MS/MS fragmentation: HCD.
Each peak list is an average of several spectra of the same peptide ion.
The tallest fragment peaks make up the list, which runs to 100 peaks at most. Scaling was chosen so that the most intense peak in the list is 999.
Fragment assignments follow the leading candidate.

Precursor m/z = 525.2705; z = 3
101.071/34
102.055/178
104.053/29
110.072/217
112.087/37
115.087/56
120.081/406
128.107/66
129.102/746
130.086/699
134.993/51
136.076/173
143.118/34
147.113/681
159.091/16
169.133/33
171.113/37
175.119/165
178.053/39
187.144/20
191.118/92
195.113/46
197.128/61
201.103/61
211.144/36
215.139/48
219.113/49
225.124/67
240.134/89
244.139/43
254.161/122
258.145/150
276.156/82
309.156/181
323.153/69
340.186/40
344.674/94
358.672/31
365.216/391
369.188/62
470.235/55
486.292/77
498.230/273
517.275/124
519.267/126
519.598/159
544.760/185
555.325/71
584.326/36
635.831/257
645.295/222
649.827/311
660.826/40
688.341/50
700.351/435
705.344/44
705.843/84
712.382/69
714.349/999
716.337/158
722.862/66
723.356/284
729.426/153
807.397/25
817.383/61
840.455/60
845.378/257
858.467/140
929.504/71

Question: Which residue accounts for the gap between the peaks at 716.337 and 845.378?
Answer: Between the peaks lies a gap of 129.041, matching glutamate (E), for which the residue mass is 129.043.

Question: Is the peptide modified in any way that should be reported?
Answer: None.

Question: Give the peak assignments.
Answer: 714.349 (b12++), 129.102 (y1-H2O), 130.086 (y1-NH3), 147.113 (y1), 120.081 (F immonium), 365.216 (y6++), 649.827 (b11++), 498.230 (b4), 845.378 (b7), 645.295 (b5), 544.760 (b9++), 102.055 (E immonium), 519.598 (prec-NH3+++), 716.337 (b6), 729.426 (y6), 258.145 (y2-H2O), 858.467 (y7), 519.267 (prec-H2O+++), 254.161 (b2), 191.118 (internal FA-CO), 276.156 (y2), 486.292 (y4), 929.504 (y8), 323.153 (b5++), 369.188 (b3), 817.383 (a7), 840.455 (y7-H2O), 470.235 (a4), 688.341 (a6), 219.113 (internal FA), 705.344 (b12-H2O++), 244.139 (internal SR), 660.826 (y11++), 340.186 (internal PLE), 112.087 (R-NH3 immonium), 211.144 (internal PL), 358.672 (b6++)

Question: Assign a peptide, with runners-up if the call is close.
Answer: PRDEFAESRPLEK
Match confidence: almost certain, 99%

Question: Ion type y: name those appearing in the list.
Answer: y1, y2, y4, y6, y7, y8 and y11.

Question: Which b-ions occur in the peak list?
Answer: b2, b3, b4, b5, b6, b7, b9, b11 and b12.